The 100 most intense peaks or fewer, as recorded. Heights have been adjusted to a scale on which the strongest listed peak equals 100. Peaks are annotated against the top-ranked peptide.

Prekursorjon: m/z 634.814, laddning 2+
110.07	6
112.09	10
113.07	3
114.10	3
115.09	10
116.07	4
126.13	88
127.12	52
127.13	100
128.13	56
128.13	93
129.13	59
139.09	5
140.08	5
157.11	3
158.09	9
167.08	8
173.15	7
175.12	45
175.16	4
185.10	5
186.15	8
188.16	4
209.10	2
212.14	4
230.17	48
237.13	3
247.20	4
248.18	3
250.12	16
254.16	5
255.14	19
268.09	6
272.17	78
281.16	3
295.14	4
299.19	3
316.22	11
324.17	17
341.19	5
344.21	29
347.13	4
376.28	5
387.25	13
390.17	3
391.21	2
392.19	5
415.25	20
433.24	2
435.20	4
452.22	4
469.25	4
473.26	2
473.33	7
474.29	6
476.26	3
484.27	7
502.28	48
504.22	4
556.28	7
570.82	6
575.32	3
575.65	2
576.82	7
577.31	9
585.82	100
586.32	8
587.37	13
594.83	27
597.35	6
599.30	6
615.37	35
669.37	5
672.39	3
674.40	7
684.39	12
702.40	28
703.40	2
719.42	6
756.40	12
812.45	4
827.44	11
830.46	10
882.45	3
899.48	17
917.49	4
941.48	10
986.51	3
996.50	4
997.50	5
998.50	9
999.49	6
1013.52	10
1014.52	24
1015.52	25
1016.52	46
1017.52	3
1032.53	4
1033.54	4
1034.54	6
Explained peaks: 112.09 (immonium R-NH3) | 126.13 (reporter ion) | 127.12 (reporter ion) | 127.13 (reporter ion) | 128.13 (reporter ion) | 128.13 (reporter ion) | 129.13 (reporter ion) | 157.11 (y1-H2O) | 158.09 (y1-NH3) | 175.12 (y1) | 230.17 (cleaved tag) | 254.16 (y2-H2O) | 255.14 (y2-NH3) | 272.17 (y2) | 316.22 (a1) | 341.19 (y3-H3PO4) | 344.21 (b1) | 387.25 (a2) | 415.25 (b2) | 469.25 (y4-H3PO4) | 474.29 (a3) | 484.27 (b3-H2O) | 502.28 (b3) | 556.28 (y5-H3PO4) | 585.82 (precursor-H3PO4²⁺) | 586.32 (precursor-H3PO4²⁺ M+1) | 587.37 (a4) | 597.35 (b4-H2O) | 615.37 (b4) | 669.37 (y6-H3PO4) | 674.40 (a5) | 684.39 (b5-H2O) | 702.40 (b5) | 703.40 (b5 M+1) | 756.40 (y7-H3PO4) | 812.45 (b6-H2O) | 827.44 (y8-H3PO4) | 830.46 (b6) | 899.48 (b7-H3PO4)
Assignment: (+229.16)-NASLSQS(+79.97)PR
Assignment confidence: 99%
Modified residues: a TMT 6/10/11-plex tag on the N-terminus and phosphorylation on S7; Formula: C46[13C]4H87N15[15N]O20P; Theoretical neutral mass: 1267.6125 Da; Protein's organism: Homo sapiens; Precursor neutral mass: 1267.613 Da

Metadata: Species: Homo sapiens. Sample details: strain: KKU-055; material: biliary tract cancer cells; extract: IMAC phosphopeptide enrichment. Enzymatic digestion was performed using trypsin. The mass spectrometer used for acquisition was Q Exactive.